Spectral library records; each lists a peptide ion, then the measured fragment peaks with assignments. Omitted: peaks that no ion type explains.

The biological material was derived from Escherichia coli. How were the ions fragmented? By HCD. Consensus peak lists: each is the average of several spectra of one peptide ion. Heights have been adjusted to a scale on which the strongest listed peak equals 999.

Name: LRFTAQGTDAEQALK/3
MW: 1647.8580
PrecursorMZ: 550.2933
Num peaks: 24
120.081 226 F immonium
129.103 558 y1-H2O
130.087 294 y1-NH3
147.113 459 y1
250.653 103 b4-H2O^2+
253.166 191 b2-NH3
260.197 181 y2
270.192 135 b2
331.235 253 y3
400.183 117 int AEQA
442.268 129 y4-NH3
459.293 215 y4
490.315 102 a4
500.300 154 b4-H2O
518.309 404 b4
522.263 169 b10-H2O^2+
561.351 383 a5
588.336 334 y5
589.346 999 b5
659.373 540 y6
689.412 143 a6
717.404 515 b6
718.397 252 b6 isotope
932.470 385 y9
Chance of being right: 99%